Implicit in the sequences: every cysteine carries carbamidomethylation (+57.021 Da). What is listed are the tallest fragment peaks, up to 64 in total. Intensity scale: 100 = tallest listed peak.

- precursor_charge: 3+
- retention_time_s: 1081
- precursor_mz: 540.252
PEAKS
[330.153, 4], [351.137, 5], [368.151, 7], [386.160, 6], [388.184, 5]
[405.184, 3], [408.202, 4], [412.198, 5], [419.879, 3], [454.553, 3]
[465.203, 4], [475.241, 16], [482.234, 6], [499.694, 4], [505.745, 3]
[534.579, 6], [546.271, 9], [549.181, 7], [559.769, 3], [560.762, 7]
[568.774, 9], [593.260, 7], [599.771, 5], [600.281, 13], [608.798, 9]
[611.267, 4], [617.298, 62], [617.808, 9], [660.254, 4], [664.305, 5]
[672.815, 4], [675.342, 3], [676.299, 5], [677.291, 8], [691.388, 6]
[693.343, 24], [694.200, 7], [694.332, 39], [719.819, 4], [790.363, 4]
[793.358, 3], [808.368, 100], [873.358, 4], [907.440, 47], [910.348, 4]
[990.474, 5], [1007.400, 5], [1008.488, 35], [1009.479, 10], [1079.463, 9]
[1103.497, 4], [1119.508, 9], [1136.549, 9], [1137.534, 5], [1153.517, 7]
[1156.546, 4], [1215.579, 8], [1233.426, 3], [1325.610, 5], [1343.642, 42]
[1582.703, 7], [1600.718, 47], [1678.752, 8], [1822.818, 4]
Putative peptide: QEQPQTVDFAHYR
Confidence in the match: 99%
Share of listed intensity explained: 59% | Bond coverage: 9 of 12 | Protein match: ATP synthase subunit d, mitochondrial (PDIGIT_LOCUS1398, A0A9W4XE41) | Location: 48-60 | Measured neutral mass: 1617.734 Da | Termini: one end was not made by the enzyme
Annotated peaks: 808.37: y6+, 617.30: y10++, 907.44: y7+, 1343.64: y11-H2O+, 1008.49: y8+, 693.34: y5+, 475.24: y3+, 568.77: y9++, 546.27: y4+, 608.80: y10-NH3++, 1136.55: y9+, 1119.51: y9-NH3+, 1215.58: y10-H2O+, 593.26: b5-H2O+, 368.15: b3-H2O+, 534.58: precursor-NH3+++, 386.16: b3+, 990.47: y8-H2O+, 672.82: y11-NH3++, 611.27: b5+, 790.36: y6-H2O+, 465.20: b4-H2O+, 454.55: y11+++, 559.77: y9-H2O++

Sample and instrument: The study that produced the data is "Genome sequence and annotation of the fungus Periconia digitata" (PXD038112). Sample from Periconia digitata. The sample: strain: Y3 (CNCM I-4278); material: mycelium. Proteins were digested with trypsin. Acquisition was done on timsTOF Pro.